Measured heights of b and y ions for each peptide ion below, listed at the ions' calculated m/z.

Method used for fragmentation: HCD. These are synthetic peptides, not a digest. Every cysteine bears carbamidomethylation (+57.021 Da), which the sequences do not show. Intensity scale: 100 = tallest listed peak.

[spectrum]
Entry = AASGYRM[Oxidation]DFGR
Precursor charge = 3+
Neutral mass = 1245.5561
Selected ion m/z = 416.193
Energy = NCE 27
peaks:
143.081(20) = b_2
175.119(3) = y_1
230.114(1) = b_3
232.140(2) = y_2
379.209(24) = y_3
399.190(2) = y_6^2
480.721(6) = y_7^2
494.236(2) = y_4
509.232(19) = y_8^2
552.748(100) = y_9^2
588.267(28) = y_10^2

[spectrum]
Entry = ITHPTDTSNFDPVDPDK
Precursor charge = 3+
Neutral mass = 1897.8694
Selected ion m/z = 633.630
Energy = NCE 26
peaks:
147.113(9) = y_1
215.139(9) = b_2
335.674(45) = y_6^2
352.198(6) = b_3
359.193(26) = y_3
393.187(6) = y_7^2
466.722(2) = y_8^2
474.219(11) = y_4
484.228(6) = b_9^2
557.762(9) = b_10^2
573.288(6) = y_5
615.275(26) = b_11^2
665.325(4) = b_6
670.341(100) = y_6
766.373(11) = b_7
785.368(38) = y_7
853.405(11) = b_8
932.436(15) = y_8
967.448(34) = b_9
1046.479(2) = y_9
1114.516(6) = b_10
1229.543(9) = b_11

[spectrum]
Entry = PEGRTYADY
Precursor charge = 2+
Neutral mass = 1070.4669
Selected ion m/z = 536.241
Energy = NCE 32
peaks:
182.081(67) = y_1
227.103(18) = b_2
271.140(4) = b_5^2
297.108(32) = y_2
352.672(10) = b_6^2
368.145(2) = y_3
388.190(18) = b_7^2
423.193(2) = y_7^2
440.225(5) = b_4
445.704(100) = b_8^2
541.273(5) = b_5
704.336(12) = b_6
775.373(27) = b_7
788.357(1) = y_6
845.379(47) = y_7
890.400(49) = b_8
974.421(53) = y_8

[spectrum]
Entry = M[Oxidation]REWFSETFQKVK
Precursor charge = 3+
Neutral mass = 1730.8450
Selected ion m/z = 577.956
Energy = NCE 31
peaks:
147.113(42) = y_1
246.181(16) = y_2
304.144(4) = b_2
310.136(21) = b_4^2
325.205(16) = y_5^2
374.276(25) = y_3
375.729(37) = y_6^2
383.671(14) = b_5^2
427.187(26) = b_6^2
433.186(18) = b_3
440.250(9) = y_7^2
483.766(33) = y_8^2
491.708(7) = b_7^2
502.335(39) = y_4
542.232(7) = b_8^2
557.301(23) = y_9^2
619.266(100) = b_4
649.403(60) = y_5
750.451(81) = y_6
766.334(61) = b_5
793.377(16) = b_12^2
853.366(26) = b_6
879.493(37) = y_7
966.525(58) = y_8
982.409(26) = b_7
1083.456(9) = b_8
1113.594(4) = y_9
1230.525(4) = b_9
1358.583(5) = b_10

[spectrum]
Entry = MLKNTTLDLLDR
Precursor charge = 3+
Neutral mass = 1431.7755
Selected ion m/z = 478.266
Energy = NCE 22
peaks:
175.119(6) = y_1
245.132(11) = b_2
258.661(8) = y_4^2
290.146(13) = y_2
316.174(5) = y_5^2
345.186(19) = b_6^2
372.716(11) = y_6^2
373.227(4) = b_3
401.728(5) = b_7^2
403.230(48) = y_3
459.242(25) = b_8^2
487.270(1) = b_4
515.784(7) = b_9^2
516.314(38) = y_4
588.317(6) = b_5
594.833(36) = y_10^2
631.341(100) = y_5
651.375(30) = y_11^2
689.365(25) = b_6
744.425(39) = y_6
802.449(6) = b_7
845.473(2) = y_7
917.476(14) = b_8
946.520(1) = y_8
1030.560(3) = b_9
1060.563(2) = y_9

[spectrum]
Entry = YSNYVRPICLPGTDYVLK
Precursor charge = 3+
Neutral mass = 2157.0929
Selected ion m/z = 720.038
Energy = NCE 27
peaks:
147.113(7) = y_1
251.103(25) = b_2
260.197(9) = y_2
359.265(3) = y_3
365.146(14) = b_3
392.193(3) = b_6^2
440.719(1) = b_7^2
446.742(70) = y_8^2
497.261(2) = b_8^2
503.284(3) = y_9^2
522.329(9) = y_4
528.209(7) = b_4
577.277(26) = b_9^2
627.277(2) = b_5
633.819(11) = b_10^2
637.356(3) = y_5
688.368(2) = y_12^2
710.856(1) = b_12^2
738.403(4) = y_6
766.419(19) = y_13^2
783.378(8) = b_6
795.425(13) = y_7
815.953(44) = y_14^2
892.477(100) = y_8
897.485(28) = y_15^2
954.506(60) = y_16^2
993.515(5) = b_8
998.022(33) = y_17^2
1005.562(7) = y_9
1153.546(11) = b_9
1165.592(3) = y_10
1266.630(15) = b_10
1375.729(1) = y_12

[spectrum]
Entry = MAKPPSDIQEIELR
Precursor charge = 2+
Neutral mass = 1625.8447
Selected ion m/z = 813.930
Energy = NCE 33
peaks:
175.119(4) = y_1
203.085(2) = b_2
288.203(9) = y_2
331.180(2) = b_3
417.246(1) = y_3
428.233(4) = b_4
530.330(3) = y_4
600.317(13) = y_10^2
648.843(100) = y_11^2
659.372(2) = y_5
712.891(7) = y_12^2
787.431(4) = y_6
900.515(8) = y_7
1015.542(2) = y_8
1102.574(5) = y_9
1199.627(18) = y_10
1296.679(36) = y_11

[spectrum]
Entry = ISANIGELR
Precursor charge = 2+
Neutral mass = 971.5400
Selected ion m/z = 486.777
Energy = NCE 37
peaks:
175.119(21) = y_1
201.123(20) = b_2
272.160(2) = b_3
288.203(43) = y_2
386.203(7) = b_4
417.246(5) = y_3
474.267(65) = y_4
499.287(2) = b_5
587.351(28) = y_5
701.394(35) = y_6
772.431(64) = y_7
859.463(100) = y_8

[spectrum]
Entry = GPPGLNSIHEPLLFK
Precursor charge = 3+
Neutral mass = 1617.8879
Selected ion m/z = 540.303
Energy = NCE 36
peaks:
147.113(33) = y_1
155.081(100) = b_2
252.134(3) = b_3
294.181(57) = y_2
407.265(18) = y_3
442.255(7) = y_7^2
498.797(1) = y_8^2
520.349(3) = y_4
542.313(2) = y_9^2
599.335(5) = y_10^2
617.402(52) = y_5
655.877(4) = y_11^2
684.388(10) = y_12^2
732.914(25) = y_13^2
746.445(11) = y_6
883.504(25) = y_7
996.588(5) = y_8
1083.620(7) = y_9
1197.663(7) = y_10
1367.768(2) = y_12

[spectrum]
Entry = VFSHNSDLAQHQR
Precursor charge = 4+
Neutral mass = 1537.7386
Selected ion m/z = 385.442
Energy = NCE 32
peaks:
175.119(33) = y_1
220.622(26) = y_3^2
247.144(2) = b_2
284.651(3) = y_4^2
303.178(48) = y_2
320.170(17) = y_5^2
376.712(20) = y_6^2
402.531(30) = y_10^3
431.541(15) = y_11^3
434.225(3) = y_7^2
440.236(100) = y_3
477.741(13) = y_8^2
480.564(4) = y_12^3
534.763(20) = y_9^2
568.295(71) = y_4
603.292(9) = y_10^2
639.332(56) = y_5
646.808(3) = y_11^2
752.416(14) = y_6
787.337(1) = b_7
867.443(9) = y_7
954.475(8) = y_8
1068.518(12) = y_9

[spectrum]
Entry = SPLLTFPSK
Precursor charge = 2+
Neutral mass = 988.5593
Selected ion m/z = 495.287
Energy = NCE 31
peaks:
147.113(9) = y_1
185.092(43) = b_2
234.145(8) = y_2
298.176(38) = b_3
331.198(100) = y_3
411.260(8) = b_4
451.771(43) = y_8^2
478.266(26) = y_4
512.308(3) = b_5
579.314(58) = y_5
659.376(2) = b_6
692.398(81) = y_6
805.482(59) = y_7
902.535(3) = y_8

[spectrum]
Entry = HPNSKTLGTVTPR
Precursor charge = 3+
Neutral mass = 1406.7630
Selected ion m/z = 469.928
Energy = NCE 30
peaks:
175.119(17) = y_1
235.119(23) = b_2
272.172(16) = y_2
333.172(6) = b_6^2
373.219(22) = y_3
389.714(2) = b_7^2
472.288(27) = y_4
486.795(3) = y_9^2
530.311(6) = y_10^2
564.289(7) = b_5
573.336(25) = y_5
587.333(12) = y_11^2
630.357(100) = y_6
635.859(52) = y_12^2
743.441(28) = y_7
844.489(21) = y_8
972.584(2) = y_9
1059.616(5) = y_10

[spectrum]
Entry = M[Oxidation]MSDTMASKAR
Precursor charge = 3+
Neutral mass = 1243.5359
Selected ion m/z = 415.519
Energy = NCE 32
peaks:
175.119(28) = y_1
231.145(6) = y_4^2
246.156(21) = y_2
266.664(6) = y_5^2
279.083(11) = b_2
332.184(11) = y_6^2
374.251(20) = y_3
382.708(15) = y_7^2
440.221(8) = y_8^2
461.283(72) = y_4
481.142(3) = b_4
483.737(13) = y_9^2
532.320(100) = y_5
549.258(23) = y_10^2
582.190(8) = b_5
663.361(35) = y_6
764.408(23) = y_7
879.435(13) = y_8
966.467(8) = y_9